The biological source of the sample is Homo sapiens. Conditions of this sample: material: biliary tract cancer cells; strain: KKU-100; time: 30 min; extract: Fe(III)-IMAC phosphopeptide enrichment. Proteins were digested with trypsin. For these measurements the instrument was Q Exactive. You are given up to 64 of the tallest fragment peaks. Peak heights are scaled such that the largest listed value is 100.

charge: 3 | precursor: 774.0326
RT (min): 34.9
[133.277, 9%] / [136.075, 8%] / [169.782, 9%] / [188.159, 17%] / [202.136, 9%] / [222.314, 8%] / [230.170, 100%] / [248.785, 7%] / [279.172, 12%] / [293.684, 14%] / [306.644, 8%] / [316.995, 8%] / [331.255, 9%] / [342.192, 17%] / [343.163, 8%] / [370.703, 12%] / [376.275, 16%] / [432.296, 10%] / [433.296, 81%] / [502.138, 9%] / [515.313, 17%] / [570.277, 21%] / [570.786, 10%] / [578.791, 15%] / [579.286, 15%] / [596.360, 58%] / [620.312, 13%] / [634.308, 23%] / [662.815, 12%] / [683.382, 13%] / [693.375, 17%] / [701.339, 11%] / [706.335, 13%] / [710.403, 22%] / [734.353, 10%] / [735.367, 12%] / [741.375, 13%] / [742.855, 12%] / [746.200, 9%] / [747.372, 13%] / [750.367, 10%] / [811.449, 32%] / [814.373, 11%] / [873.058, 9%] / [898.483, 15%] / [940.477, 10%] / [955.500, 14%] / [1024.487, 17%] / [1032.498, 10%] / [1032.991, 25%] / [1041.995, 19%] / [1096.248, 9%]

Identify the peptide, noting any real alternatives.
[TMT6plex]-GNRGS[Phospho]GGGGGGGGQGSTNYGK[TMT6plex] [99%]

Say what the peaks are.
136.075 Y immonium, 230.170 tag ion, 279.172 b3^2+, 342.192 b5-H3PO4^2+, 370.703 b6-H3PO4^2+, 376.275 y1, 433.296 y2, 570.277 b13-H3PO4^2+, 596.360 y3, 634.308 b14-H3PO4^2+, 662.815 b15-H3PO4^2+, 683.382 b5-H3PO4, 693.375 y4-NH3, 706.335 b16-H3PO4^2+, 710.403 y4, 741.375 precursor-H3PO4^3+, 811.449 y5, 898.483 y6, 955.500 y7

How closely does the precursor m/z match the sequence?
The m/z should be 774.0326 in theory, so the error is 0.0 ppm.